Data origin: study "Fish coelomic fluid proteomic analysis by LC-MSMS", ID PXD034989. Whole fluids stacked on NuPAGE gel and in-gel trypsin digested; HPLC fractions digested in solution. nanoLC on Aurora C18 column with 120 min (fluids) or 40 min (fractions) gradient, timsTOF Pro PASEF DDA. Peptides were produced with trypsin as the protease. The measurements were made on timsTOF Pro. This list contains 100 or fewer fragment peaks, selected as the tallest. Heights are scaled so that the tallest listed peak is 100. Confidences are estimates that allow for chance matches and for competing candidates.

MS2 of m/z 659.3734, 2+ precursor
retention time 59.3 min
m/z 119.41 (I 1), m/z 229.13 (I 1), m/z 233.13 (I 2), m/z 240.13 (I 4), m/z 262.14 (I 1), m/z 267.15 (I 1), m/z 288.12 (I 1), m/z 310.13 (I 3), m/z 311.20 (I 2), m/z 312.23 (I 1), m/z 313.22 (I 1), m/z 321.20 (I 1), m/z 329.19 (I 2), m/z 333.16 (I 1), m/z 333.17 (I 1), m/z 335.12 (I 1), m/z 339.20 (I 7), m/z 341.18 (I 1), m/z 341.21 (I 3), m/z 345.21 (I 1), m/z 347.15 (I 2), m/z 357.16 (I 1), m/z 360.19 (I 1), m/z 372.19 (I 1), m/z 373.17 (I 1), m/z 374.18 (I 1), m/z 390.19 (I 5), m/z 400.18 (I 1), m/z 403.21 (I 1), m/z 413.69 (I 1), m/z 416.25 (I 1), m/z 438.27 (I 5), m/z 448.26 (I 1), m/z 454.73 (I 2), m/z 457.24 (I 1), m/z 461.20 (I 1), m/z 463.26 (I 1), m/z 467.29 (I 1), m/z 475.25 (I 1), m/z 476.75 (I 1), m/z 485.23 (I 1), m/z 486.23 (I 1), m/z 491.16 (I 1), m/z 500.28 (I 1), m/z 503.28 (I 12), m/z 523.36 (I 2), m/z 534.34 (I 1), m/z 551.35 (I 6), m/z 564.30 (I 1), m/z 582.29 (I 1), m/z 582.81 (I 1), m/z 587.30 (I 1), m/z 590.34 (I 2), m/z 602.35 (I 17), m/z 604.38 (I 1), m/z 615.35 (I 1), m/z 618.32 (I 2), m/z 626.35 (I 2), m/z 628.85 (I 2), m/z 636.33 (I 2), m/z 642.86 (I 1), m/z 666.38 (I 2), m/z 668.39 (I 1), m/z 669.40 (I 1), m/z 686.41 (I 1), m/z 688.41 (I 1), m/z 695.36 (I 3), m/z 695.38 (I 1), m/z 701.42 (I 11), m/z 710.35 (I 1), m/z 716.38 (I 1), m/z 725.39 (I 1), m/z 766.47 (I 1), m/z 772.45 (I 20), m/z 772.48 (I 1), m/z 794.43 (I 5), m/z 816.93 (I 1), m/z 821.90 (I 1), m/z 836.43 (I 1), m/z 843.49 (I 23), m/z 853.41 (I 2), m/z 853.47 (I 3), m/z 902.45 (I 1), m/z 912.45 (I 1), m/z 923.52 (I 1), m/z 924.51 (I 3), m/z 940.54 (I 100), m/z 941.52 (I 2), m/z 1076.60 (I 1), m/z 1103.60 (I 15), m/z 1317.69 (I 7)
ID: LTYPAAVVLNEK, probability 99%
Precursor error: -1.3 ppm; Bonds covered: 8 of 11; Residues whose order the peaks leave open: L1-T2, N10-K12
Identified fragments: 390.19: y3, 503.28: y4, 602.35: y5, 701.42: y6, 772.45: y7, 843.49: y8, 940.54: y9, 1103.60: y10, 475.25: b4, 716.38: b7, 372.19: y3-H2O, 373.17: y3-NH3, 923.52: y9-NH3, 360.19: b3-H2O, 457.24: b4-H2O, 312.23: VVL internal, 339.20: PAAV internal, 438.27: PAAVV internal, 551.35: PAAVVL internal